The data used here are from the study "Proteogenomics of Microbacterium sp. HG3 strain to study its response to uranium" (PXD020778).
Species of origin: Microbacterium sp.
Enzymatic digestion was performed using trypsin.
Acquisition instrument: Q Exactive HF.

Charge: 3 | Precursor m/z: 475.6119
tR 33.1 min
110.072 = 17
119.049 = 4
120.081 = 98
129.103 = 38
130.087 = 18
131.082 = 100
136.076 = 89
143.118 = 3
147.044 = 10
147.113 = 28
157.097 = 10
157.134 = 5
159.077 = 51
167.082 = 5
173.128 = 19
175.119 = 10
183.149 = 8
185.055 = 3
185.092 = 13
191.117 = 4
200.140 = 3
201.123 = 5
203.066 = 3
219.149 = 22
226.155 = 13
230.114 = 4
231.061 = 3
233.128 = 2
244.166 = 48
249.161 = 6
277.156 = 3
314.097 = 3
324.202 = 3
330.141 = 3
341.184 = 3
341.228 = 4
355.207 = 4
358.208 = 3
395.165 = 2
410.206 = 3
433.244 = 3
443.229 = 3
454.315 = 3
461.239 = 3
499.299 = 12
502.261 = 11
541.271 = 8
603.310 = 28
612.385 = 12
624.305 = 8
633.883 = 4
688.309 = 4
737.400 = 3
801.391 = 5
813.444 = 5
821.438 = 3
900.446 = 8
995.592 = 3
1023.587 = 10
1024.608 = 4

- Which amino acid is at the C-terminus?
  Lysine, written K.

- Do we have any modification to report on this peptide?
  No reportable modification.

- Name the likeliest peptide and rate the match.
    SAAIRIPITGSNPK (very high, 99%)

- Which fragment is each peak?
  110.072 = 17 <unknown>
119.049 = 4 <unknown>
120.081 = 98 <unknown>
129.103 = 38 <y1-H2O>
130.087 = 18 <y1-NH3>
131.082 = 100 <a2>
136.076 = 89 <unknown>
143.118 = 3 <unknown>
147.044 = 10 <unknown>
147.113 = 28 <y1>
157.097 = 10 <unknown>
157.134 = 5 <unknown>
159.077 = 51 <b2>
167.082 = 5 <unknown>
173.128 = 19 <unknown>
175.119 = 10 <unknown>
183.149 = 8 <unknown>
185.055 = 3 <unknown>
185.092 = 13 <unknown>
191.117 = 4 <unknown>
200.140 = 3 <unknown>
201.123 = 5 <unknown>
203.066 = 3 <unknown>
219.149 = 22 <unknown>
226.155 = 13 <y2-H2O>
230.114 = 4 <b3>
231.061 = 3 <unknown>
233.128 = 2 <unknown>
244.166 = 48 <y2>
249.161 = 6 <unknown>
277.156 = 3 <unknown>
314.097 = 3 <unknown>
324.202 = 3 <unknown>
330.141 = 3 <unknown>
341.184 = 3 <y3-NH3>
341.228 = 4 <internal AIR>
355.207 = 4 <unknown>
358.208 = 3 <y3>
395.165 = 2 <unknown>
410.206 = 3 <unknown>
433.244 = 3 <unknown>
443.229 = 3 <unknown>
454.315 = 3 <internal AIRI>
461.239 = 3 <unknown>
499.299 = 12 <b5>
502.261 = 11 <y5>
541.271 = 8 <unknown>
603.310 = 28 <y6>
612.385 = 12 <b6>
624.305 = 8 <unknown>
633.883 = 4 <y12^2>
688.309 = 4 <unknown>
737.400 = 3 <unknown>
801.391 = 5 <unknown>
813.444 = 5 <y8>
821.438 = 3 <unknown>
900.446 = 8 <unknown>
995.592 = 3 <unknown>
1023.587 = 10 <unknown>
1024.608 = 4 <unknown>
Probable second peptide in the scan: YPSIYLM(+15.99)GEHAK (3+), giving y3 355.207, b4 461.239, y5 541.271, b5 624.305, y6 688.309, y7 801.391